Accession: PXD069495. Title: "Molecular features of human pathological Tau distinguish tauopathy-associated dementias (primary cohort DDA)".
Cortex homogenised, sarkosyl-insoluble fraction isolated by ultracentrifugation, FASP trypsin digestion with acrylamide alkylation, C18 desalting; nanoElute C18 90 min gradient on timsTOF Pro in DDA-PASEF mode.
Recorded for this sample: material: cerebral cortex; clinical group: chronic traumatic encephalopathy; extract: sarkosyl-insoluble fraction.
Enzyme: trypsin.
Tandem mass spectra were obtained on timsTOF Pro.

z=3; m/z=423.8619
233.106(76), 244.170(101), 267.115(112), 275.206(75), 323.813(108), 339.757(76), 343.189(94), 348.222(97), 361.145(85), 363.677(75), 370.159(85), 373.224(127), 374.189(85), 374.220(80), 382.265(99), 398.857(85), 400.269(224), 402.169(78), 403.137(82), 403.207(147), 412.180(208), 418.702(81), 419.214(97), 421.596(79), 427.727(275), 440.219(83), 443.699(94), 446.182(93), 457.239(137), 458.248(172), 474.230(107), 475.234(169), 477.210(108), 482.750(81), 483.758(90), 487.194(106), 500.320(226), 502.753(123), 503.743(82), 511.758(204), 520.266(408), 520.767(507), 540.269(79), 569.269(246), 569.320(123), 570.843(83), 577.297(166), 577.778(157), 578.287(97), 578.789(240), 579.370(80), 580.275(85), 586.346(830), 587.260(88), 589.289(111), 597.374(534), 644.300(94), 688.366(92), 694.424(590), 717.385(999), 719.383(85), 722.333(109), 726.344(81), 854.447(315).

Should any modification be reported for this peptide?
Negative.

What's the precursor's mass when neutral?
First m/z − 1.00728, then × 3: 1268.564 Da.

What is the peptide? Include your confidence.
DDGQHMWRPK (99%)

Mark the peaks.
{"y(5)": 717.385, "y(4)": 586.346, "y(8)^2 iso1": 520.767, "y(8)^2": 520.266, "y(6)": 854.447, "y(6)^2": 427.727, "y(9)-17^2": 569.269, "y(3)": 400.269, "y(8)-17^2": 511.758, "y(9)^2": 577.778, "y(4)-17": 569.320, "int. MWR": 474.230, "y(2)": 244.170, "y(6)-17^2": 419.214}

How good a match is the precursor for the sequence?
Error -6.4 ppm vs. calculated m/z 423.8646.

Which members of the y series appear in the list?
y2, y3, y4, y5, y6, y8 and y9.

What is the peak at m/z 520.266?
The peak at m/z 520.266 is y(8)^2: the last 8 residues (GQHMWRPK), charge 2+.